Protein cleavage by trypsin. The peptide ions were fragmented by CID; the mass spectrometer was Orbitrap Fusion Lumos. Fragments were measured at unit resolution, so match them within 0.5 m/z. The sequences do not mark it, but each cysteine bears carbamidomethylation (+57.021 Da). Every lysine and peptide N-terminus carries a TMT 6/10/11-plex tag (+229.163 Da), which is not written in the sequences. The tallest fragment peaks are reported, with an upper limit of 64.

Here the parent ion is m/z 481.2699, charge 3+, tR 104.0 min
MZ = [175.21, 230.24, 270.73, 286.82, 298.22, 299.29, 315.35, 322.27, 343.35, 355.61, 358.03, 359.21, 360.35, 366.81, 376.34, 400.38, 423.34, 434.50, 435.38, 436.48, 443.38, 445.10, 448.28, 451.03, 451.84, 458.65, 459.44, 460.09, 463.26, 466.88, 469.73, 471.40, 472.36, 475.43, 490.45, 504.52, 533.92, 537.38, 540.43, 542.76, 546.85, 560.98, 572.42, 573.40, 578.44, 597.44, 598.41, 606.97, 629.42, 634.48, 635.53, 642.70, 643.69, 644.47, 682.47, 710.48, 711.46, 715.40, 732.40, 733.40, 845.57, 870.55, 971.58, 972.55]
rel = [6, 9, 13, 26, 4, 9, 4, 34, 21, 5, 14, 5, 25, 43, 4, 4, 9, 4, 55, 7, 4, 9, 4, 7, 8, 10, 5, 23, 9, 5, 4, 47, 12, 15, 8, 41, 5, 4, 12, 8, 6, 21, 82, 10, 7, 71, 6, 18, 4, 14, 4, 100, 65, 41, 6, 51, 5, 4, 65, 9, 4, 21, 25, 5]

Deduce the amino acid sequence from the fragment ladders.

The neutral mass of the precursor (m/z 481.2699, 3+) is 1440.788 Da.

With water plus a proton (19.018) as the starting point, the y ladder from the C-terminus reads:
y1 175.21: +156.19 = R
y2 322.27: +147.06 = F
y3 435.38: +113.11 = L/I
y4 572.42: +137.04 = H
y5 732.40: +159.98 = C(+57.02)
y6 845.57: +113.17 = L/I
y? 971.58: +126.01 = residues not identified by this step
From: last y ion; to: whole peptide (MH+); difference: 470.22 = tentatively L/I + Q, after taking off the terminal +229.16, order unknown

b series, N-terminal residue first, counted from a proton (1.007):
b1 343.35: +342.34 = L/I with the terminal +229.16
b2 471.40: +128.05 = Q
b? 540.43: +69.03 = residues not identified by this step
b? 597.44: +57.01 = G
b? 710.48: +113.04 = L/I
b? 870.55: +160.07 = C(+57.02)

Putting the steps together: LQ<69.03>GLCHLFR. This is not a full sequence. L = Leu or Ile.

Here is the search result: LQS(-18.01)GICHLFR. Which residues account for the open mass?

Gap 69.03 -> S(-18.01) (69.021)
The whole peptide comes to 1440.786 Da, against 1440.788 measured.

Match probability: 90%
Peak labels: 175.21 is y1, 270.73 is b3^2+, 286.82 is y4^2+, 299.29 is b4^2+, 315.35 is a1, 322.27 is y2, 343.35 is b1, 366.81 is y5^2+, 423.34 is y6^2+, 435.38 is y3, 436.48 is y3 isotope, 451.84 is y7^2+, 471.40 is b2, 472.36 is b2 isotope, 475.43 is p-H2O^3+, 504.52 is b7^2+, 540.43 is b3, 560.98 is b8^2+, 572.42 is y4, 573.40 is y4 isotope, 597.44 is b4, 598.41 is b4 isotope, 634.48 is b9^2+, 710.48 is b5, 711.46 is b5 isotope, 715.40 is y5-NH3, 732.40 is y5, 733.40 is y5 isotope, 845.57 is y6, 870.55 is b6, 971.58 is y8, 972.55 is y8 isotope